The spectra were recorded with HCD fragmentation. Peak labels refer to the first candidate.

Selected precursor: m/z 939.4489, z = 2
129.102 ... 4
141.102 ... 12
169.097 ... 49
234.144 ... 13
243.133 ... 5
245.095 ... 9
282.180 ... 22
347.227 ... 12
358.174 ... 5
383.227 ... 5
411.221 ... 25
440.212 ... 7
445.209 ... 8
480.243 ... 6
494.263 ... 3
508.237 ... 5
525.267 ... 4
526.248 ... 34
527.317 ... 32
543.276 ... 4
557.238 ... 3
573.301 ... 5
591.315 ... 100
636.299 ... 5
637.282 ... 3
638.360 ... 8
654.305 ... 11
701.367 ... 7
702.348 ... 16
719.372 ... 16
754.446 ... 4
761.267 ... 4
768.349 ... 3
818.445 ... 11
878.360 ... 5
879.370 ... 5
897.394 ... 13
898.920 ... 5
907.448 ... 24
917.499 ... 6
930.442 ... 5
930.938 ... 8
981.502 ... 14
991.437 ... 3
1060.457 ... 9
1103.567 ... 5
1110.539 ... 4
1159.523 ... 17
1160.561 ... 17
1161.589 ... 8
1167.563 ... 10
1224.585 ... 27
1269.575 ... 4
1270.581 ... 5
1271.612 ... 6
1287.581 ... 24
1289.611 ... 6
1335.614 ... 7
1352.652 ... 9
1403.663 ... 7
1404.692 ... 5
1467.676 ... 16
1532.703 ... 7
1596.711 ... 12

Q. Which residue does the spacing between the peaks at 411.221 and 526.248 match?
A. Observed difference: 115.027. Matching residue: aspartate (D). Residue mass: 115.027.

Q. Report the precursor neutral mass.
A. 1876.883 Da, from (m/z − 1.00728) × 2.

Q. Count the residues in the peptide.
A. It contains 17 residues.

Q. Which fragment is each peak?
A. {"y2": 234.144, "y3": 347.227, "y4": 494.263, "y5": 591.315, "y6": 719.372, "y7": 818.445, "y8": 981.502, "y9": 1110.539, "y10": 1167.563, "y11": 1224.585, "y12": 1352.652, "y13": 1467.676, "y14": 1596.711, "b2": 169.097, "b3": 282.180, "b4": 411.221, "b5": 526.248, "b6": 654.305, "b8": 768.349, "b9": 897.394, "b10": 1060.457, "b11": 1159.523, "b12": 1287.581, "y1-H2O": 129.102, "y5-CH4SO": 527.317, "y5-H2O": 573.301, "y6-H2O": 701.367, "y6-NH3": 702.348, "y7-CH4SO": 754.446, "y8-CH4SO": 917.499, "y10-CH4SO": 1103.567, "y12-NH3": 1335.614, "b5-H2O": 508.237, "b6-H2O": 636.299, "b6-NH3": 637.282, "b9-H2O": 879.370, "b12-H2O": 1269.575, "a2": 141.102, "a4": 383.227, "prec-CH4SO++": 907.448, "prec-H2O++": 930.442, "prec-NH3++": 930.938, "int. IE": 243.133, "int. PM[+15.9949]": 245.095, "int. PM[+15.9949]LS": 445.209, "b12-H2O isotope": 1270.581}

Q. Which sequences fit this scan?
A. PAIEDQGGEYVQPM[+15.9949]LSK
Assignment confidence: confident, 99%
Not ruled out: none close

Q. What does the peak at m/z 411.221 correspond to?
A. The ion at m/z 411.221 is b4, corresponding to the first 4 residues (PAIE), charge 1+.

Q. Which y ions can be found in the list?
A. y2, y3, y4, y5, y6, y7, y8, y9, y10, y11, y12, y13 and y14.